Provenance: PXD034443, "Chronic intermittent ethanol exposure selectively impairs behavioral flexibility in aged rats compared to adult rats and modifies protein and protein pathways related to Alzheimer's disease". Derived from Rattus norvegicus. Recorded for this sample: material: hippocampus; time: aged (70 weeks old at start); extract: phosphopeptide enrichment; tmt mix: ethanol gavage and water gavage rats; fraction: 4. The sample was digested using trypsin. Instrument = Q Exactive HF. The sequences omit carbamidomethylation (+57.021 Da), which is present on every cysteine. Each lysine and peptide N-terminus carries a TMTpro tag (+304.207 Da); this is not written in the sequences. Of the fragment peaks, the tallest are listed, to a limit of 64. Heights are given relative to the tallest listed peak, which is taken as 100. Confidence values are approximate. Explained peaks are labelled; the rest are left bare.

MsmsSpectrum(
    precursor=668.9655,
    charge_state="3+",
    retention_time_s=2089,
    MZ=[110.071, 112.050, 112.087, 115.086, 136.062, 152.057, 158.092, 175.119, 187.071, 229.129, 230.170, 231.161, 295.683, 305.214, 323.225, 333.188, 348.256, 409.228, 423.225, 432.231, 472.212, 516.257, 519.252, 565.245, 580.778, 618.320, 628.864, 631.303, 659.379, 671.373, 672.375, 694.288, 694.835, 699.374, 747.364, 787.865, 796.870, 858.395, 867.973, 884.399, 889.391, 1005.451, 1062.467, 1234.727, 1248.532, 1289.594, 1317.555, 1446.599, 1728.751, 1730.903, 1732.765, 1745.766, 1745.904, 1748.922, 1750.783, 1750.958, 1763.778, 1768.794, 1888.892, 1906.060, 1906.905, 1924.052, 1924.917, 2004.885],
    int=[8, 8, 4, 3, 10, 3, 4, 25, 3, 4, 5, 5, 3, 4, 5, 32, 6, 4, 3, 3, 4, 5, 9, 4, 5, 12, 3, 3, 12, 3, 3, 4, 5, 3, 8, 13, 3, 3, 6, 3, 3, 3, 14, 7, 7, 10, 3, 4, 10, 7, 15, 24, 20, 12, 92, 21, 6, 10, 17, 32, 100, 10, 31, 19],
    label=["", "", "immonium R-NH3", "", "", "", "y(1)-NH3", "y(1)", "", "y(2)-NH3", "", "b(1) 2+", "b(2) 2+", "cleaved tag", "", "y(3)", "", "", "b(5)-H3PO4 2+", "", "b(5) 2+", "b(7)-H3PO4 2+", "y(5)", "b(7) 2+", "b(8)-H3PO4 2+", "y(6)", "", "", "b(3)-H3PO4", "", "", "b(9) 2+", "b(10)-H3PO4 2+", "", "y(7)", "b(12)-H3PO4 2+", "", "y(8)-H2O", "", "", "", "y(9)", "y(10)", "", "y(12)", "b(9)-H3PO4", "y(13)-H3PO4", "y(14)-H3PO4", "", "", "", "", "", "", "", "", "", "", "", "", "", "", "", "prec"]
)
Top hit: RES[Phospho]GEGEEEVADSAR [99%]
Mods: phosphorylation on S3
Elemental formula: C70[13C]7H127N22[15N]2O36P
Mass error: -0.6 ppm
Backbone bonds with an ion: 11 of 14
From protein: Leucine rich repeat containing 47 (Lrrc47, F1LT49)
Position in protein: 311-325
Taxon: Rattus norvegicus
Measured neutral mass: 2003.875 Da